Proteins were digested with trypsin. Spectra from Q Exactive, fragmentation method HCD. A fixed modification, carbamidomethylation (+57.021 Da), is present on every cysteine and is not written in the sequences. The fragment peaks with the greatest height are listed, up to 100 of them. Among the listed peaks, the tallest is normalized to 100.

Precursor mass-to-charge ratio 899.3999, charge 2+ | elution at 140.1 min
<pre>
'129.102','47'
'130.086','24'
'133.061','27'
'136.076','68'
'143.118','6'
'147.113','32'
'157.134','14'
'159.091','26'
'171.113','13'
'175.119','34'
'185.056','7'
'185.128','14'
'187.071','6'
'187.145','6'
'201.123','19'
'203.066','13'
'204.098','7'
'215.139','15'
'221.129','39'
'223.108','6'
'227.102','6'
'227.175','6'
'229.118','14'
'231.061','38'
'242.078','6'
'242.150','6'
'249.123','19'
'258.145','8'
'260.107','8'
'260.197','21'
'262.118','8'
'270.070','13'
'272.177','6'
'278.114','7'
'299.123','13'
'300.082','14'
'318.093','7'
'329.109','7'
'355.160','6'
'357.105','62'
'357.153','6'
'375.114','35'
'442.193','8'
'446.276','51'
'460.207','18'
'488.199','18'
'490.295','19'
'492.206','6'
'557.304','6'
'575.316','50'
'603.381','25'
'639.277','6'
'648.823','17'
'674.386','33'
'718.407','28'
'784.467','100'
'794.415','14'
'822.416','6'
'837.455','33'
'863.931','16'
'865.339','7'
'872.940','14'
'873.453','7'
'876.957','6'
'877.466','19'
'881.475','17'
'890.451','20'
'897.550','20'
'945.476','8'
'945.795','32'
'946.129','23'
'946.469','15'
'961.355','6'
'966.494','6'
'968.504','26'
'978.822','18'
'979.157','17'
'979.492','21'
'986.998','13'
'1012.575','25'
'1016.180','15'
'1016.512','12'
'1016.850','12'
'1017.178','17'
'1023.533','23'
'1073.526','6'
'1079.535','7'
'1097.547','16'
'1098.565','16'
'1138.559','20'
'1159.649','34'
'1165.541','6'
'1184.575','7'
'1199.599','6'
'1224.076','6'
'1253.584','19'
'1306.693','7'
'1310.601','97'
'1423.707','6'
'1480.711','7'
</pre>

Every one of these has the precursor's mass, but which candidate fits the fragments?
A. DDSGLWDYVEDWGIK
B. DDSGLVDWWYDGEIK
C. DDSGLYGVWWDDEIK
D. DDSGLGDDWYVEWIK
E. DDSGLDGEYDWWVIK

D. b and y ions with a match: 9 for A, 9 for B, 9 for C, 16 for D and 10 for E.

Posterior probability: 99%
Assignments:
129.102,y1-H2O
130.086,y1-NH3
136.076,immonium Y
147.113,y1
159.091,immonium W
203.066,a2
231.061,b2
258.145,internal SGL
260.197,y2
300.082,b3-H2O
318.093,b3
357.105,b4-H2O
375.114,b4
446.276,y3
460.207,a5
488.199,b5
557.304,y4-H2O
575.316,y4
674.386,y5
837.455,y6
961.355,b9
1023.533,y7
1138.559,y8
1253.584,y9
1310.601,y10
1480.711,y12